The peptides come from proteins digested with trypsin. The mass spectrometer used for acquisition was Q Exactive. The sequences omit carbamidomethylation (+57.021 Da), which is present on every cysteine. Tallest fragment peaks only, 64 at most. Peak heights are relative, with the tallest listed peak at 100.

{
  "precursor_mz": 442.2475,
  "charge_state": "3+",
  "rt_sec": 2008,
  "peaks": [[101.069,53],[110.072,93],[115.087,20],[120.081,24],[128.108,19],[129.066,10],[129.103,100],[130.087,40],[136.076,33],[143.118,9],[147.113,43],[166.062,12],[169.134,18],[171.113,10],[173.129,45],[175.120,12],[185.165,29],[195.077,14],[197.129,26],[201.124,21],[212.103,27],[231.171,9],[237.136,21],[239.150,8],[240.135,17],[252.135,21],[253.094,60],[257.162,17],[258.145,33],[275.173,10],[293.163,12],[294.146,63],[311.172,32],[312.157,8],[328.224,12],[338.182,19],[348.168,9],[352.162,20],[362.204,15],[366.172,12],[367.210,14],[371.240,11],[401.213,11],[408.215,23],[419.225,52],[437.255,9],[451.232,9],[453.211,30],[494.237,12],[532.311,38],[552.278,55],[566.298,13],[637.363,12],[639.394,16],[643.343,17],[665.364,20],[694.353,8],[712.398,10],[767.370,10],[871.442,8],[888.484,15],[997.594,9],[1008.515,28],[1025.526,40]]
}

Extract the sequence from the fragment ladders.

The precursor m/z of 442.2475 at charge 3+ translates to a neutral mass of 1323.721 Da.

y series, C-terminal end first, starting from the mass of water plus a proton (19.018):
y1 147.113: +128.095 = K
y2 275.173: +128.060 = Q
y3 362.204: +87.031 = S
y4 419.225: +57.021 = G
y5 532.311: +113.086 = L/I
y(n) 888.484: +356.173 = a gap (residues unknown)
MH+ minus the last y ion: 436.24 = a gap (residues unknown)

Reading the b ions from the N-terminus, with a proton (1.007) as the start:
b2 201.124: +200.117 = a gap, perhaps L/I + S, or T + V
b4 437.255: +236.131 = a gap, perhaps H + V
b5 552.278: +115.023 = D
b6 665.364: +113.086 = L/I

b 665.364 plus y 532.311 differs from the neutral mass plus two protons by 128.06 = Q

Putting the steps together: (200.117 Da)(236.131 Da)DLQLGSQK. This is not a full sequence. L stands for leucine or isoleucine, which have the same mass.

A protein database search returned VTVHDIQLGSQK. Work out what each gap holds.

The gap of 200.117 is VT, calculated 200.116.
The gap of 236.131 is VH, calculated 236.127.
Peptide mass: 1323.715 Da (calculated).

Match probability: 0.99
Peak assignments: y1-H2O (129.103), imm H (110.072), b5 (552.278), y4 (419.225), a2 (173.129), y1 (147.113), y1-NH3 (130.087), y5 (532.311), y2-NH3 (258.145), internal-TVHD (453.211), y9-NH3 (1008.515), b2 (201.124), internal-VHD (352.162), b6 (665.364), internal-TVH (338.182), y6-NH3 (643.343), y2-H2O (257.162), y3 (362.204), y8 (888.484), internal-HDIQ (494.237), y4-H2O (401.213), y2 (275.173), b4 (437.255), y8-NH3 (871.442)